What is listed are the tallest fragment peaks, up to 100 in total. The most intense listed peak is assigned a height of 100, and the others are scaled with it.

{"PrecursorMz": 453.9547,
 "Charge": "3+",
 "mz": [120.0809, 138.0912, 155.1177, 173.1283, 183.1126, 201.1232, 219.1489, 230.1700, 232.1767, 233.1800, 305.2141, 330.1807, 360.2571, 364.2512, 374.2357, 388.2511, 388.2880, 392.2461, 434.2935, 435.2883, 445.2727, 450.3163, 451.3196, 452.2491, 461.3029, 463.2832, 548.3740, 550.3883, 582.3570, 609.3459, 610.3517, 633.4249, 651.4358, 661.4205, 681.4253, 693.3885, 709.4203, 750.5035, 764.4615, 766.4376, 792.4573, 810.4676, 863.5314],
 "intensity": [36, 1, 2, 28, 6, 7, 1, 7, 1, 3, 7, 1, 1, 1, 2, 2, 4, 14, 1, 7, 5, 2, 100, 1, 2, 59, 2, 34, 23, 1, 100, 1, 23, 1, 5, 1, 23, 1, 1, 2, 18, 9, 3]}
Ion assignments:
mz,ion
451.3196,y1
610.3517,b3
463.2832,b2
120.0809,immonium F
550.3883,y2
173.1283,int. VT-CO
582.3570,a3
709.4203,b4
651.4358,y3
792.4573,b5-H2O
392.2461,b1
810.4676,b5
201.1232,int. VT
305.2141,intact tag
435.2883,a2
183.1126,int. VT-H2O
681.4253,a4
445.2727,b2-H2O
633.4249,y3-H2O
750.5035,y4
434.2935,y1-NH3
364.2512,a1
Ranked matches: {"[TMTpro]-SAFVTVK[TMTpro]": 0.99}
Modified residues: a TMTpro tag on the N-terminus and a TMTpro tag on K7
Formula: C51[13C]14H108N10[15N]4O16
Calculated mass: 1358.8419 Da
Bond coverage: 6 of 6
Taxon: Python bivittatus
Neutral mass: 1358.842 Da

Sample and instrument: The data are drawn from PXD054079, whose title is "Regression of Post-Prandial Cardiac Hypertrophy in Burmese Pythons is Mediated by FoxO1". The analysed material came from Python bivittatus. Sample conditions: material: heart ventricle tissue; mixed: pooled feeding timepoints (TMT multiplex). Protein cleavage by trypsin. These spectra were measured on Q Exactive HF-X. Fragment m/z values are singly charged equivalents where a charge could be assigned, and as recorded otherwise.